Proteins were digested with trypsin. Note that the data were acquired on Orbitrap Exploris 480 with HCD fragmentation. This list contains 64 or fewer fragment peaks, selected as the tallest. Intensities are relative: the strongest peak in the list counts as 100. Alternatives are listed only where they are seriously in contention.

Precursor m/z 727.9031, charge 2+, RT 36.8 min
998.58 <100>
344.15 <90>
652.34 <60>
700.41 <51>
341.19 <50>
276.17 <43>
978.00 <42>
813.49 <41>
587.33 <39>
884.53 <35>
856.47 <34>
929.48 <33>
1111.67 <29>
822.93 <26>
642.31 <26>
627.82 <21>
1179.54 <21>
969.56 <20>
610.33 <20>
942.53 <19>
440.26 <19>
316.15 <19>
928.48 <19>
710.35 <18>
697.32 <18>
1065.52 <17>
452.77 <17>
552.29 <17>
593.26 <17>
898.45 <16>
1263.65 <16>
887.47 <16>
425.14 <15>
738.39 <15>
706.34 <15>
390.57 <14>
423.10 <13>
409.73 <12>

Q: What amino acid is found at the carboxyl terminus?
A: Lysine (K).

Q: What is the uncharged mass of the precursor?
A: It comes to 1453.792 Da, via (m/z − 1.00728) × 2.

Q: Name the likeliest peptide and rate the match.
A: DDLLNALLFVHGK
Est. probability: 99%

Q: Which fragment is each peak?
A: 341.19 = y3 +HGK; 440.26 = y4 +V; 587.33 = y5 +F; 700.41 = y6 +L; 813.49 = y7 +L; 884.53 = y8 +A; 998.58 = y9 +N; 1111.67 = y10 +L; 344.15 = b3 +DDL; 642.31 = b6 +LNA; 316.15 = a3

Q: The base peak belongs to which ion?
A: m/z 998.58 is due to y9, that is, the last 9 residues (NALLFVHGK), charge 1+.

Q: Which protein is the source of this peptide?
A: Calcineurin-like phosphoesterase domain-containing protein (MXAN_4186, Q1D4R2), residues 143 to 155.

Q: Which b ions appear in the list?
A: b3 and b6.